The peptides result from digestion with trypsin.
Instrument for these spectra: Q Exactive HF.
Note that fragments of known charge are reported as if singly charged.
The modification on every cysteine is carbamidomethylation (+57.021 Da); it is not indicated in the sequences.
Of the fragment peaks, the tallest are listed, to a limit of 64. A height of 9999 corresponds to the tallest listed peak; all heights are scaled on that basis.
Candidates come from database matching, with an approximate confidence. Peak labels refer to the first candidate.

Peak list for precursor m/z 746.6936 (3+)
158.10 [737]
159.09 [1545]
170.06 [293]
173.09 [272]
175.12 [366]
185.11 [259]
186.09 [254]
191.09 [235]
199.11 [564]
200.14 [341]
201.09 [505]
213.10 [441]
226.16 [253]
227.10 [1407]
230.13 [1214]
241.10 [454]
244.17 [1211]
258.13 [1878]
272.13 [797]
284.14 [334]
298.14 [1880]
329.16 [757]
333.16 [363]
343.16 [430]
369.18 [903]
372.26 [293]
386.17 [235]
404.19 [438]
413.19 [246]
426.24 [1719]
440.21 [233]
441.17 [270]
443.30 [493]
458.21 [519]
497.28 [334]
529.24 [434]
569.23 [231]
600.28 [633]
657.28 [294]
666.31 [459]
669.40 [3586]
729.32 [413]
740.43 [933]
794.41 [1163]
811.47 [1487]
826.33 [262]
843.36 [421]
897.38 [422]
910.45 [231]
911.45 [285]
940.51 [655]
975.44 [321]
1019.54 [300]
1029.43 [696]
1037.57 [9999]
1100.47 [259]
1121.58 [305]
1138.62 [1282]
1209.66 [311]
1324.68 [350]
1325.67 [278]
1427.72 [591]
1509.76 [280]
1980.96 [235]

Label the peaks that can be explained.
imm(W) (159.09), int. AT (173.09), int. NA (186.09), int. TP (199.11), int. AK (200.14), int. AE (201.09), y2-H2O (226.16), int. PE (227.10), a2 (230.13), y2 (244.17), b2 (258.13), int. AAE (272.13), int. PEA (298.14), b3 (329.16), int. AAEA (343.16), int. PEAA (369.18), y3 (372.26), int. AAEN (386.17), int. PEAK (426.24), y4 (443.30), b4 (458.21), b5 (529.24), b6 (600.28), y6 (669.40), b7 (729.32), y7 (740.43), y8 (811.47), b8-NH3 (826.33), b8 (843.36), b9-NH3 (897.38), y9 (940.51), b10 (1029.43), y10 (1037.57), b11 (1100.47), y11-NH3 (1121.58), y11 (1138.62), y12 (1209.66), y13 (1324.68), y15 (1509.76), y20 (1980.96)

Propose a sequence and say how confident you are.
WAAEAAENADATPEAAPEAKPK
Confidence in the match: near certain

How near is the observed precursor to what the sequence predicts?
The calculated m/z is 746.6940, so the error is -0.5 ppm.

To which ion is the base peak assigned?
The signal at m/z 1037.57 is annotated y10: the last 10 residues (PEAAPEAKPK), charge 1+.

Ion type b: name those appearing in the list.
b2, b3, b4, b5, b6, b7, b8, b10 and b11.

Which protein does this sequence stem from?
Molybdopterin-guanine dinucleotide biosynthesis protein MobA (SRIMR7_20010, A0ABY3Z2A3), residues 304 to 325.